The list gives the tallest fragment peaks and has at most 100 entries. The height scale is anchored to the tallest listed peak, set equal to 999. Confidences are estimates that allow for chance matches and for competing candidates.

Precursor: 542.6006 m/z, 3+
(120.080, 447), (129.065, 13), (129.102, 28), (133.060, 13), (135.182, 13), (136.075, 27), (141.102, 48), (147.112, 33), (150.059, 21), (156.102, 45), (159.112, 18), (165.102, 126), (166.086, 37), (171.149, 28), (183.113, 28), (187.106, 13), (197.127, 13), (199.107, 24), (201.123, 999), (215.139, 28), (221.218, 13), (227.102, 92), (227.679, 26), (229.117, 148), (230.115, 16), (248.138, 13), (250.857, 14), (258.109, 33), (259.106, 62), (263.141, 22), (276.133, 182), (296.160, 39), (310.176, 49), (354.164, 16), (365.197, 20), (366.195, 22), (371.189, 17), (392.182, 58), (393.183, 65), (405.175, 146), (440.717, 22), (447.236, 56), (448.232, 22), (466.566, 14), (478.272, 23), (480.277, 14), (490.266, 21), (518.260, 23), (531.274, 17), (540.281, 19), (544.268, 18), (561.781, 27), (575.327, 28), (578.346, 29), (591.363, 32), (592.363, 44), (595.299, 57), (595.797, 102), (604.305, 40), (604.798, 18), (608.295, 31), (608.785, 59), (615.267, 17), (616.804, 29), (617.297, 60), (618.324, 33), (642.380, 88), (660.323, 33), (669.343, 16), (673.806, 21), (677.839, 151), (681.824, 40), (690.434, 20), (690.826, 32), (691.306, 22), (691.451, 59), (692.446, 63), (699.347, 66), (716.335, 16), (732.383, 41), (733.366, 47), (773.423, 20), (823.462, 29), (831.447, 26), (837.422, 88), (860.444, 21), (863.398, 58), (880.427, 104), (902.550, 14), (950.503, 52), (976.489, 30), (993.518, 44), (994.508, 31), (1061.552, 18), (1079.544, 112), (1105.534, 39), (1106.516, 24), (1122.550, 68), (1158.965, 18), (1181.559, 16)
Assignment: DIFQEIFDK[+43.0058]HYK (85%)
Modified residues: carbamylation on K9
Molecular formula: C76H108N18O22
Precursor mass error: -5.3 ppm
Backbone bonds with an ion: 9 of 11
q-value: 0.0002
From protein: Isocitrate dehydrogenase [NADP], mitochondrial (IDH2, P48735)
Organism: Homo sapiens
Observed mass: 1624.780 Da
Residues whose order the peaks leave open: D1-I2, F3-Q4
Peak labels: 120.080 imm(F), 129.102 y1-H2O, 136.075 imm(Y), 147.112 y1, 201.123 a2, 229.117 b2, 248.138 int FQ-CO, 258.109 int QE, 276.133 int FQ, 310.176 y2, 371.189 int QEI, 405.175 int FQE, 440.717 y6²⁺, 447.236 y3, 466.566 y10³⁺, 518.260 int IFQE, 561.781 y8²⁺, 615.267 b5-H2O, 616.804 y9-H2O²⁺, 617.297 y9-NH3²⁺, 618.324 y4, 690.826 y10-NH3²⁺, 699.347 y10²⁺, 716.335 y5-NH3, 733.366 y5, 863.398 y6-NH3, 880.427 y6, 976.489 y7-NH3, 993.518 y7, 1105.534 y8-NH3, 1122.550 y8

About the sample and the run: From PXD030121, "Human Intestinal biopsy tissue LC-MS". The sample originates from Homo sapiens. Conditions of this sample: material: colon biopsy tissue; clinical group: severe ulcerative colitis; treatment: none (no infliximab history). Proteolysis was carried out with trypsin. These are HCD spectra acquired on Orbitrap Exploris 480.